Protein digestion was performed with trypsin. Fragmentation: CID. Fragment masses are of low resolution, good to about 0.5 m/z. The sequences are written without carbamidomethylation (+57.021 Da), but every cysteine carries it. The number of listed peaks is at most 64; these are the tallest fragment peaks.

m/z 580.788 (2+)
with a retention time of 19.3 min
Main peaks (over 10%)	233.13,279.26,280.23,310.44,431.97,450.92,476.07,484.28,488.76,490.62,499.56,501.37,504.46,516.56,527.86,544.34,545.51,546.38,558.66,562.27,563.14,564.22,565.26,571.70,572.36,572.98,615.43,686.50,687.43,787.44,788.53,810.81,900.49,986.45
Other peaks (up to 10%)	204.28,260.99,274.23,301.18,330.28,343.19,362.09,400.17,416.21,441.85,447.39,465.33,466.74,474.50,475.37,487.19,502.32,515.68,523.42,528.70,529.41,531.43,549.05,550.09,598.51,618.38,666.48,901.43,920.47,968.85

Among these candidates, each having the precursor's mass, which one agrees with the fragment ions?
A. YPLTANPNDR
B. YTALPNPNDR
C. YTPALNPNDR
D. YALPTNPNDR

Answer: A
Series b and y, matched ions: 12 for A, 5 for B, 7 for C and 5 for D.

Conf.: 99%
Peak identities:
  501.37 y4
  615.43 y5 +N
  686.50 y6 +A
  787.44 y7 +T
  900.49 y8 +L
  450.92 y8++
  499.56 y9++ +P
  475.37 b4
  546.38 b5 +A
  986.45 b9
  484.28 y4-NH3
  441.85 y8-H2O++
  233.13 a2
  447.39 a4
  571.70 p-H2O++
  502.32 y4 13C
  687.43 y6 13C
  788.53 y7 13C
  901.43 y8 13C